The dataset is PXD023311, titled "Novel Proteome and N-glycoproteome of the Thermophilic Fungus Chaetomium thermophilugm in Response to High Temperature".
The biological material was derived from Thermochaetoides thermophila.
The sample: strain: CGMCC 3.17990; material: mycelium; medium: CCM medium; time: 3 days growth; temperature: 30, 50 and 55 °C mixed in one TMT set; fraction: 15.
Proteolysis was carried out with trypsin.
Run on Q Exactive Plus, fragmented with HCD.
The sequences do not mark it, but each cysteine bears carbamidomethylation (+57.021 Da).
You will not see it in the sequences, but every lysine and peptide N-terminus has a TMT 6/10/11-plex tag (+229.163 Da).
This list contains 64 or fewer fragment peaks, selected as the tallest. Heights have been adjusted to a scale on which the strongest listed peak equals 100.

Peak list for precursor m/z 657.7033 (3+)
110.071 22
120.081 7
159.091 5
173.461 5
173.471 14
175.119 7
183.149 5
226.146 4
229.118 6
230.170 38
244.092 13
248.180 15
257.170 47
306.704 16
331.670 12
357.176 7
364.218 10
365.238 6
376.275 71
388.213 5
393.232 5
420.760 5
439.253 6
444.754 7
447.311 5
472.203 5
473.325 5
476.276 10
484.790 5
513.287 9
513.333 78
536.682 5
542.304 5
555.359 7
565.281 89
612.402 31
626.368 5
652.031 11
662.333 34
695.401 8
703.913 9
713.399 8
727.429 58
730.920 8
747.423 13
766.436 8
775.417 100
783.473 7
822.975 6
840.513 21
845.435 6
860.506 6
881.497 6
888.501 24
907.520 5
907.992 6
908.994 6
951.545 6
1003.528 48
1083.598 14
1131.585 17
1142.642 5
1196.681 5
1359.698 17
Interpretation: YGDPLLDQLDVHK
Probability correct: 0.99
Mods: only the fixed ones
Elemental formula: C84[13C]8H145N19[15N]2O26
Calculated mass: 1970.0879 Da
Precursor error: +0.1 ppm
Matched intensity: 82%
Cleavages seen: 11 of 12
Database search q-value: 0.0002
Protein match: FCP1 homology domain-containing protein (CTHT_0056880, G0SCE0)
Protein positions: 394-406
Measured neutral mass: 1970.088 Da
Fragment annotation: 110.071 immonium H; 229.118 internal-LD; 230.170 intact tag; 244.092 internal-DQ; 257.170 y2(2+); 306.704 y3(2+); 357.176 internal-LDQ; 364.218 y4(2+); 365.238 a1; 376.275 y1; 393.232 b1; 420.760 y5(2+); 439.253 internal-DPLL; 472.203 internal-DQLD; 476.276 y6-NH3(2+); 484.790 y6(2+); 513.333 y2; 542.304 y7(2+); 565.281 b3; 612.402 y3; 652.031 p-NH3(3+); 662.333 b4; 695.401 y10-NH3(2+); 703.913 y10(2+); 727.429 y4; 747.423 a5; 775.417 b5; 840.513 y5; 860.506 a6; 888.501 b6; 951.545 y6-NH3; 1003.528 b7; 1083.598 y7; 1131.585 b8; 1196.681 y8; 1359.698 b10